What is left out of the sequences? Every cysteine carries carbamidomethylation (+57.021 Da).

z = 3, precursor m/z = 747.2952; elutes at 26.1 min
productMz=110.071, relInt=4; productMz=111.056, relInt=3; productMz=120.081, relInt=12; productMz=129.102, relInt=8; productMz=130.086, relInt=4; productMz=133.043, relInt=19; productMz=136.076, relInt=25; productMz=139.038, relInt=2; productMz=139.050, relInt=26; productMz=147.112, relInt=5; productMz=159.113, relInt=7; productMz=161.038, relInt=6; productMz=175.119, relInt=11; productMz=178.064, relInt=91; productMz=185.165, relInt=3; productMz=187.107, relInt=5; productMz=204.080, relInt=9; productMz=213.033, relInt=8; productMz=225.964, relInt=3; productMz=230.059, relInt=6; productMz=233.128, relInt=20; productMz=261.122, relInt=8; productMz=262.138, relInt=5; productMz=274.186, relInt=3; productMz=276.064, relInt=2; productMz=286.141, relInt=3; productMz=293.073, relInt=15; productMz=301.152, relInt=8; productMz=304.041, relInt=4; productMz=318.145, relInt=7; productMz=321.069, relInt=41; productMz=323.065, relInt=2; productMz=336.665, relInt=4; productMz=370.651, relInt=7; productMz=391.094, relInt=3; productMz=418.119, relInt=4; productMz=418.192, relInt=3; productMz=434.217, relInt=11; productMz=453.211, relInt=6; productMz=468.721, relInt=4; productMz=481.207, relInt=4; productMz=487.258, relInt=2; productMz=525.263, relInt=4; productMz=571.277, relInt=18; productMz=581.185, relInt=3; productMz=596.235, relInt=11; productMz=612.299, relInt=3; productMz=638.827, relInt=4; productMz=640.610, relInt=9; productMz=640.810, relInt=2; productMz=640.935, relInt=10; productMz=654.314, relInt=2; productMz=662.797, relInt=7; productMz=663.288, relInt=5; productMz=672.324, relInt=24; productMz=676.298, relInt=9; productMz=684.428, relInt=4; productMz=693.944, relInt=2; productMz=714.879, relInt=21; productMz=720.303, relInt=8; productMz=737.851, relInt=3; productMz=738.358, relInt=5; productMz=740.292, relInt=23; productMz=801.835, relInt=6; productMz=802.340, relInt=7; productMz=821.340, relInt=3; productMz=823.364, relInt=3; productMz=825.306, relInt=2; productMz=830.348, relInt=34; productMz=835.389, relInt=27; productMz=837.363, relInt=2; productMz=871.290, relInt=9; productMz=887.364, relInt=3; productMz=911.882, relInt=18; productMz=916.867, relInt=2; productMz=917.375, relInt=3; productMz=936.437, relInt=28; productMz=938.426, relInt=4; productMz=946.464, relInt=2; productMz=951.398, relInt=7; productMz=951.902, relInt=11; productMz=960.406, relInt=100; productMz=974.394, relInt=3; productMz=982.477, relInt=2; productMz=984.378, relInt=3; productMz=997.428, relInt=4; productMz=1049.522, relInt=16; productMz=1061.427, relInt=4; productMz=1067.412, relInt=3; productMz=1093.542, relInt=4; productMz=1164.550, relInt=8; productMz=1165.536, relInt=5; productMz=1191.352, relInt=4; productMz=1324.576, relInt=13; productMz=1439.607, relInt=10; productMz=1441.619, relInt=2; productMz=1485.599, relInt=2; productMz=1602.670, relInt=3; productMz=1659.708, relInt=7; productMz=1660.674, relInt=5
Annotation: 175.119: y1, 274.186: y2, 434.217: y3, 571.277: y4, 286.141: y4²⁺, 672.324: y5, 336.665: y5²⁺, 835.389: y6, 418.192: y6²⁺, 936.437: y7, 468.721: y7²⁺, 1049.522: y8, 525.263: y8²⁺, 1164.550: y9, 1324.576: y10, 662.797: y10²⁺, 1439.607: y11, 720.303: y11²⁺, 1602.670: y12, 801.835: y12²⁺, 1659.708: y13, 830.348: y13²⁺, 911.882: y14²⁺, 960.406: y15²⁺, 640.610: y15³⁺, 321.069: b2, 418.119: b3, 581.185: b4, 1191.352: b9, 654.314: y5-H2O, 821.340: y13-H2O²⁺, 951.398: y15-H2O²⁺, 951.902: y15-NH3²⁺, 133.043: a1, 293.073: a2, 233.128: internal PY-CO, 261.122: internal PY, 276.064: internal DC, 318.145: internal PYG, 391.094: internal DCD, 481.207: internal PYGY, 596.235: internal PYGYD, 110.071: immonium H, 136.076: immonium Y, 802.340: y12²⁺ iso1
Peptide candidates:
* CCPYGYDCDLTYTHCVR (0.99)
Modifications: only the fixed ones; Elemental formula: C93H134N26O31S4; Calculated mass: 2238.8591 Da; Precursor mass error: +2.1 ppm; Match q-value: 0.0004; Precursor neutral mass: 2238.864 Da; Specificity: one end was not made by the enzyme

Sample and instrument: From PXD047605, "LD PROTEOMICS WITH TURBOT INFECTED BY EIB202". The sample was taken from Scophthalmus maximus. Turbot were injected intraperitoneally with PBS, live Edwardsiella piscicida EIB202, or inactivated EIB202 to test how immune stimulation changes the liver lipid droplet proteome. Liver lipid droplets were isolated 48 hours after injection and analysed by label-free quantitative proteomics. Recorded for this sample: material: liver lipid droplets; time: 48 hours post-injection; treatment: PBS injection (control). Cleaved with trypsin. Fragment spectra were generated by HCD and measured on Q Exactive HF.